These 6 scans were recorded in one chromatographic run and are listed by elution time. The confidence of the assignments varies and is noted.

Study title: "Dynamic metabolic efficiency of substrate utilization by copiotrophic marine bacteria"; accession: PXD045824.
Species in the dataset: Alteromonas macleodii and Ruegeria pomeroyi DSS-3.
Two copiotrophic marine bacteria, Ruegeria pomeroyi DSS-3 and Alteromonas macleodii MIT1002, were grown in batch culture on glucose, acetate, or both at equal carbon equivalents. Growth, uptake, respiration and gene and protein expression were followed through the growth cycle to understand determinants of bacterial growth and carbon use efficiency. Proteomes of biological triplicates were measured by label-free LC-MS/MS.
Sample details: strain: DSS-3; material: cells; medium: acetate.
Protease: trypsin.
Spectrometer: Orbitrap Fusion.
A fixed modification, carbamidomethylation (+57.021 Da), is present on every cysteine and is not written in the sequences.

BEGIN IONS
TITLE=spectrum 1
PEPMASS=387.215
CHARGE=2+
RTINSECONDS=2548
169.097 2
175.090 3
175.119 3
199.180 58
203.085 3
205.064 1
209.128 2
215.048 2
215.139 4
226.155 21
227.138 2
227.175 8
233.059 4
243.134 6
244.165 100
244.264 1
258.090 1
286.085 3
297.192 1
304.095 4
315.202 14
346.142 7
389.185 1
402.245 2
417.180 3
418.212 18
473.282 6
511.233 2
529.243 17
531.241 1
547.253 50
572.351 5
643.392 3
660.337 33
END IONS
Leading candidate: FVPDAPK (25%)
Labelled peaks: 226.155 y2-18, 227.138 y2-17, 244.165 y2, 297.192 y3-18, 315.202 y3

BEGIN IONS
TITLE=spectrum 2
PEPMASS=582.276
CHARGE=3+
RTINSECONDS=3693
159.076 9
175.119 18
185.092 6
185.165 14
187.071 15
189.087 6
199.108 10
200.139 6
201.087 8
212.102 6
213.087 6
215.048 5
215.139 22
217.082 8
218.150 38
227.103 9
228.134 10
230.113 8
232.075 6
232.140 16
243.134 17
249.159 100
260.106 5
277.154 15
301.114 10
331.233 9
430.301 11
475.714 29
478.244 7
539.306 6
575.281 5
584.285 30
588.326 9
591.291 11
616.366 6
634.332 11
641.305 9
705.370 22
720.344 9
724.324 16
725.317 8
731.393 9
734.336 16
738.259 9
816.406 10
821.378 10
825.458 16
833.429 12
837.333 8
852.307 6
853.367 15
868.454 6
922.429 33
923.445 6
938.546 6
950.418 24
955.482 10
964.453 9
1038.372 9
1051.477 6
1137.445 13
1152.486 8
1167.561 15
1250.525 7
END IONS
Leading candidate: unidentified
A peptide near this m/z would explain some peaks: YLGENPDSHDADVIAK, charge 3, m/z 581.94; its peaks: 218.150 y2, 277.154 b2, 331.233 y3, 430.301 y4, 616.366 y6, 731.393 y7, 868.454 y8, 955.482 y9, 1167.561 y11

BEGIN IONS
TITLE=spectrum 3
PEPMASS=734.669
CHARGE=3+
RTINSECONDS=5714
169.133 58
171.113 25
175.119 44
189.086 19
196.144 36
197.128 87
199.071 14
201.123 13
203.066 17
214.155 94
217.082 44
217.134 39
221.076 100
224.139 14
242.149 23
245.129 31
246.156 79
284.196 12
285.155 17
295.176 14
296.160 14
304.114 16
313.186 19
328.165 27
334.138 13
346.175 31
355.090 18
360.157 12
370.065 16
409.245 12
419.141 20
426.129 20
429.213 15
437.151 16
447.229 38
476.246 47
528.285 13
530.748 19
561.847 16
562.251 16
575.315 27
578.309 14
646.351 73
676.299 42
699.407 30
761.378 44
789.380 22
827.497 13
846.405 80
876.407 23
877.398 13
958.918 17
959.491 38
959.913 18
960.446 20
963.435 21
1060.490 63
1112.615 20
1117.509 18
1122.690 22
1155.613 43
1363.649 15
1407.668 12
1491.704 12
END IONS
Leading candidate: not identified

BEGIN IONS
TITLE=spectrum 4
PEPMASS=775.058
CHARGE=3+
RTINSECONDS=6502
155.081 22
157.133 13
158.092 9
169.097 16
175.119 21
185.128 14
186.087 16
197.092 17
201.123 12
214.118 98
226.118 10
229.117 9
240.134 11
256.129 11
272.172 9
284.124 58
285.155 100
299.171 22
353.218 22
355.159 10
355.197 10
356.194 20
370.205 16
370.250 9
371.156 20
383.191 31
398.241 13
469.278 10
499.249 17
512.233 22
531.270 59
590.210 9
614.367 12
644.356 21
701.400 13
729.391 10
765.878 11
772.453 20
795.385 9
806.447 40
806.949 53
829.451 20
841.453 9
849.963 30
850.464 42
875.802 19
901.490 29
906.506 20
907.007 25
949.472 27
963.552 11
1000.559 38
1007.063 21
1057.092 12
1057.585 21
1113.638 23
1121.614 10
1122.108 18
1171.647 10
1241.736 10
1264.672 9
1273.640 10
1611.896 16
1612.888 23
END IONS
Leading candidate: unknown
A peptide near this m/z would explain some peaks: VNAIAPGEVETSILSPGTDKIVEKLPMQR, charge 4, m/z 773.92; its peaks: 175.119 y1, 214.118 b2, 285.155 b3, 398.241 b4, 469.278 b5, 531.270 y4, 644.356 y5, 772.453 y6, 901.490 y7, 1000.559 y8, 1113.638 y9, 1241.736 y10, 1611.896 y14

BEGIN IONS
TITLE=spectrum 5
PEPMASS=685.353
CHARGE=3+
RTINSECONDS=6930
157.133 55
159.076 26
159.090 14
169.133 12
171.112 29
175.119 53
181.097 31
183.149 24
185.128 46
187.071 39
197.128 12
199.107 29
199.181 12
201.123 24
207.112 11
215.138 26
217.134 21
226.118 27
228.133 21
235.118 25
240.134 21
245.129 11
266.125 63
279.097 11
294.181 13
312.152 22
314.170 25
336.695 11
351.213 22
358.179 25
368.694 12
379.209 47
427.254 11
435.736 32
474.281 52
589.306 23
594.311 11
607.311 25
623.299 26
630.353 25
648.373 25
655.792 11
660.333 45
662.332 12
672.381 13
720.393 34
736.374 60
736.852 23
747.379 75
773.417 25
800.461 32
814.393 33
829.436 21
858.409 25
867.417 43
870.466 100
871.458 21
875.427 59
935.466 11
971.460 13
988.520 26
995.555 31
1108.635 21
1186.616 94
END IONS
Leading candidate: no confident match
A peptide near this m/z would explain some peaks: AGHIPM[Oxidation]LMPTLQSADLWR, charge 3, m/z 685.01; its peaks: 175.119 y1, 266.125 b3, 379.209 b4, 474.281 y3, 589.306 y4, 623.299 b6, 747.379 y6, 867.417 b8, 988.520 y8, 1186.616 y10

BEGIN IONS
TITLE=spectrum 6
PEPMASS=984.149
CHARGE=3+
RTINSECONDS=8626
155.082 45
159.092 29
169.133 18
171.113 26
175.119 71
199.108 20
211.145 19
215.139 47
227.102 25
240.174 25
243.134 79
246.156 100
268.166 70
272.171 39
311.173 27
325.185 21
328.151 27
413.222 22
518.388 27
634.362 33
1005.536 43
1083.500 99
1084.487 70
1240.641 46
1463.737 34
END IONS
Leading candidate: unknown